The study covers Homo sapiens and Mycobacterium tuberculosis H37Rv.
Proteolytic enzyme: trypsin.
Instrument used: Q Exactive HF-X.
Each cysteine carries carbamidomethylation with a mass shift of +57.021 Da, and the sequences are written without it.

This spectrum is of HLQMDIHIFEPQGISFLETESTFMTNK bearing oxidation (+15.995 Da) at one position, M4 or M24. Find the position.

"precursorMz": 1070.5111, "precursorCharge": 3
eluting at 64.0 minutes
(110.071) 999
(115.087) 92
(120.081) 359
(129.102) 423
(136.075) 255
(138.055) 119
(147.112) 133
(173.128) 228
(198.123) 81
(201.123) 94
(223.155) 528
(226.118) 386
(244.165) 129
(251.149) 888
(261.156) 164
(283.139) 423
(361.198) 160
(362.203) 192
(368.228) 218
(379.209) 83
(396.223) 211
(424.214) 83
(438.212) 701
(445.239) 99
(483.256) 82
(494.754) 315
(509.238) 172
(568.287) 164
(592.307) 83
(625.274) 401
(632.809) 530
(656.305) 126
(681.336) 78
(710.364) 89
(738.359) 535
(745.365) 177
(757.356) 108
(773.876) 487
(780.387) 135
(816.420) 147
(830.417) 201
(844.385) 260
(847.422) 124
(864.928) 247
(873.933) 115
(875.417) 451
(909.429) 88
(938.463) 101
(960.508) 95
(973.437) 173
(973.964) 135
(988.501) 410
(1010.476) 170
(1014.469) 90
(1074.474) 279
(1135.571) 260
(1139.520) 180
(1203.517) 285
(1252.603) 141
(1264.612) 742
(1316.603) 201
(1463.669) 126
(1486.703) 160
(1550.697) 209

b7(2+) at 438.212, b6 at 738.359 and b10 at 1264.612: consistent with M24, not with M4. The answer is M24, corresponding to HLQMDIHIFEPQGISFLETESTFM(+15.99)TNK.

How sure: 0.99
Fragment matches: 147.112 = y1, 261.156 = y2, 362.203 = y3, 509.238 = y4, 656.305 = y5, 757.356 = y6, 844.385 = y7, 1074.474 = y9, 1203.517 = y10, 1316.603 = y11, 1463.669 = y12, 1550.697 = y13, 251.149 = b2, 379.209 = b3, 625.274 = b5, 738.359 = b6, 875.417 = b7, 438.212 = b7(2+), 988.501 = b8, 494.754 = b8(2+), 1135.571 = b9, 568.287 = b9(2+), 1264.612 = b10, 632.809 = b10(2+), 681.336 = b11(2+), 745.365 = b12(2+), 773.876 = b13(2+), 830.417 = b14(2+), 873.933 = b15(2+), 129.102 = y1-H2O, 445.239 = y4-CH4SO, 592.307 = y5-CH4SO, 780.387 = y7-CH4SO, 909.429 = y8-CH4SO, 1010.476 = y9-CH4SO, 1139.520 = y10-CH4SO, 1252.603 = y11-CH4SO, 1486.703 = y13-CH4SO, 361.198 = b3-H2O, 864.928 = b15-H2O(2+), 938.463 = b16-H2O(2+), 223.155 = a2, 710.364 = a6, 847.422 = a7, 960.508 = a8, 173.128 = int IS-CO, 198.123 = int PQ-CO, 201.123 = int IS, 226.118 = int PQ, 283.139 = int PQG, 396.223 = int PQGI, 483.256 = int PQGIS, 110.071 = Imm-H, 120.081 = Imm-F